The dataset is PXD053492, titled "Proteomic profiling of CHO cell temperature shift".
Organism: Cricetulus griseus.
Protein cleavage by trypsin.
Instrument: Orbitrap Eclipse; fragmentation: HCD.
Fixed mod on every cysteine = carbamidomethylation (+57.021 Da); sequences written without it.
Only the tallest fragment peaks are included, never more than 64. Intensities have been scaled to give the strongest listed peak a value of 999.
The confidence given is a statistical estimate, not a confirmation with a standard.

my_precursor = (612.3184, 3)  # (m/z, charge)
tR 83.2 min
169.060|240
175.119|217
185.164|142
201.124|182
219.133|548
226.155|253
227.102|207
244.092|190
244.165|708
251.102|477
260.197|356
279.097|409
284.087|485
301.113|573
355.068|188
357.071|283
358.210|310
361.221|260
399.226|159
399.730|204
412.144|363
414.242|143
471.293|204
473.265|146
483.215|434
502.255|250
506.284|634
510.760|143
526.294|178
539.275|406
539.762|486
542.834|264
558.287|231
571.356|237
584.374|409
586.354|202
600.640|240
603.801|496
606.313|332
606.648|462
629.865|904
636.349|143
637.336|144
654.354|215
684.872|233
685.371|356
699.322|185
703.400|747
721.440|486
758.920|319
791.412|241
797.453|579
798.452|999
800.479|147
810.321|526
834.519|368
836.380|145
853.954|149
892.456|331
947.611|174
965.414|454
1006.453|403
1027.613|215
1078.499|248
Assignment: EGDQFSSHLIHLLNPK
Confidence: firm
Lower-ranked matches: n/a
Mods: none | Molecular formula: C82H127N23O25 | Error: -2.2 ppm | Cleavages seen: 11 of 15 | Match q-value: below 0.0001 | Source protein: Phospholipase A-2-activating protein (Plaa, G3HH63) | Species: Cricetulus griseus | Precursor neutral mass: 1833.933 Da | Order not fixed by the main ion series: E1-Q4, P15-K16
Annotated peaks: 629.865 y11 2+; 703.400 y12 2+; 244.165 y2; 301.113 internal GDQ; 721.440 y6; 284.087 b3-H2O; 606.648 parent-NH3 3+; 584.374 y5; 834.519 y7; 412.144 b4-H2O; 606.313 parent-H2O 3+; 758.920 y13-NH3 2+; 358.210 y3; 542.834 y9 2+; 361.221 y6 2+; 226.155 y2-H2O; 169.060 b2-H2O; 471.293 y4; 586.354 y10 2+; 947.611 y8